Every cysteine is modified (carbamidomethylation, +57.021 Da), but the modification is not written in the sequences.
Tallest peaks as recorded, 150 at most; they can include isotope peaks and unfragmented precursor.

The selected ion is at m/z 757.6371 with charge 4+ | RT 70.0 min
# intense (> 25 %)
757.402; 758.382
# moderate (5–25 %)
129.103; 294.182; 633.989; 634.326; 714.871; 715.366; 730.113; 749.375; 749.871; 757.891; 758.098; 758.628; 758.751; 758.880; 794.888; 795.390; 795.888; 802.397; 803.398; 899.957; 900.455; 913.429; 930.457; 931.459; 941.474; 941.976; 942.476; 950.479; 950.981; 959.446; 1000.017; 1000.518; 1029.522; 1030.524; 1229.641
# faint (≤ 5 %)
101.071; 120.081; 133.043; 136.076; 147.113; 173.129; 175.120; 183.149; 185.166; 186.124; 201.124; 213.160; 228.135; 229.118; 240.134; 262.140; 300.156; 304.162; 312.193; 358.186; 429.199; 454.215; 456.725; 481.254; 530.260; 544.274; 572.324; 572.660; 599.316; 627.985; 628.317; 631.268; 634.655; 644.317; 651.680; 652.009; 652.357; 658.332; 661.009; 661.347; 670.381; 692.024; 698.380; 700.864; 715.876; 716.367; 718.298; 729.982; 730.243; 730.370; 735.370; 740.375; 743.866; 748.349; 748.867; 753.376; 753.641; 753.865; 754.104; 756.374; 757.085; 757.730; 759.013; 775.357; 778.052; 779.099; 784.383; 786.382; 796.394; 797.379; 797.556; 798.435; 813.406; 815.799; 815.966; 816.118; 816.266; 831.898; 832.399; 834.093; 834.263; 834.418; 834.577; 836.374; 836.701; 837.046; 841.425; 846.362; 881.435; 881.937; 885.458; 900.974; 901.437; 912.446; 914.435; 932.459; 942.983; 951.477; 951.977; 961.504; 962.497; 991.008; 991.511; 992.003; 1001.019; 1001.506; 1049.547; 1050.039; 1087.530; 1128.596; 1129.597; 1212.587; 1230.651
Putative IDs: {"GKGGGIEVDSTGKEICPLTVVQSPNELDK": 0.99}
Elemental formula: C128H215N35O47S
Calculated mass: 3026.5230 Da
Precursor mass error: -1.2 ppm
Intensity explained: 47%
Precursor neutral mass: 3026.519 Da
Ion assignments:
101.071 immonium Q
129.103 y1-H2O
133.043 immonium C(cam)
147.113 y1
173.129 internal TV-CO
186.124 b2
201.124 internal TV
228.135 internal VQ
229.118 internal EV
262.140 y2
294.182 internal PLT-H2O
300.156 internal GIE
312.193 internal PLT
358.186 y6 2+
456.725 y8-H2O 2+
530.260 b16 3+
599.316 b7
633.989 b19 3+
634.326 b19 3+ isotope
634.655 b19 3+ 2nd isotope
658.332 b14 2+
698.380 b8
714.871 b15 2+
715.366 y6
716.367 y6 isotope
753.376 p-NH3 4+
784.383 y7-H2O
786.382 b16-NH3 2+
794.888 b16 2+
795.390 b16 2+ isotope
795.888 b16 2+ 2nd isotope
796.394 b16 2+ 3rd isotope
802.397 y7
803.398 y7 isotope
813.406 b9
899.957 b18 2+
900.455 b18 2+ isotope
912.446 y8-H2O
913.429 y8-NH3
914.435 y8-NH3 isotope
930.457 y8
931.459 y8 isotope
932.459 y8 2nd isotope
941.474 b19-H2O 2+
941.976 b19-H2O 2+ isotope
942.476 b19-H2O 2+ 2nd isotope
942.983 b19-H2O 2+ 3rd isotope
950.479 b19 2+
950.981 b19 2+ isotope
951.477 b19 2+ 2nd isotope
951.977 b19 2+ 3rd isotope
991.008 b20-H2O 2+
991.511 b20-H2O 2+ isotope
1000.017 b20 2+
1000.518 b20 2+ isotope
1001.019 b20 2+ 2nd isotope
1029.522 y9
1030.524 y9 isotope
1049.547 b21 2+
1128.596 y10
1129.597 y10 isotope
1229.641 y11
1230.651 y11 isotope

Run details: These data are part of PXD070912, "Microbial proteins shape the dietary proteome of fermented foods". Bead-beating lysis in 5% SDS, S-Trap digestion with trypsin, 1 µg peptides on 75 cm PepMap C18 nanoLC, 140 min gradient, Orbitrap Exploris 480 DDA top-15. Experimental condition: material: tempeh; extract: SDS lysate, S-Trap tryptic peptides. Proteolysis: trypsin. Precursors were fragmented using HCD; instrument: Orbitrap Exploris 480.